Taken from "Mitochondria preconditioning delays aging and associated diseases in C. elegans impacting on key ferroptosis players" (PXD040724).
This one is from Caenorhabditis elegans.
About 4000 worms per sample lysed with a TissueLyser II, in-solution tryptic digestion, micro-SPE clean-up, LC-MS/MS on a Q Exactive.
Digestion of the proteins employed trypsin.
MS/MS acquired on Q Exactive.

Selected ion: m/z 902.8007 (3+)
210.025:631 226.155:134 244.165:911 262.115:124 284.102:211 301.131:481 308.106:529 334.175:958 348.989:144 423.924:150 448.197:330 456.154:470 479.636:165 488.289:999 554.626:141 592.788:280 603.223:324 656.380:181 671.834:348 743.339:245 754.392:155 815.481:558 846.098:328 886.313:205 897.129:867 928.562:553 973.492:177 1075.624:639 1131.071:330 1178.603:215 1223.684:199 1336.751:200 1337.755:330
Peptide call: LGYIEKDNHNWNFFLAQKPFPK
Certainty: probable
Modifications: none
Chemical formula: C130H184N32O32
Precursor mass error: +1.8 ppm
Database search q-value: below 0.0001
Protein match: Phosphoethanolamine N-methyltransferase 2 (pmt-2, Q22993)
Residues: 416-437
Species: Caenorhabditis elegans
Stretches of unproven order: L1-G2, I4-N10, N12-F13, A16-K18, P19-F20, P21-K22
What each peak is:
210.025 631 none
226.155 134 y2-H2O
244.165 911 y2
262.115 124 none
284.102 211 none
301.131 481 int NW
308.106 529 none
334.175 958 b3
348.989 144 none
423.924 150 none
448.197 330 int WNF
456.154 470 none
479.636 165 none
488.289 999 y4
554.626 141 none
592.788 280 b10++
603.223 324 none
656.380 181 none
671.834 348 none
743.339 245 none
754.392 155 none
815.481 558 y7
846.098 328 y20+++
886.313 205 none
897.129 867 precursor-NH3+++
928.562 553 y8
973.492 177 none
1075.624 639 y9
1131.071 330 none
1178.603 215 y19-NH3++
1223.684 199 none
1336.751 200 y11
1337.755 330 none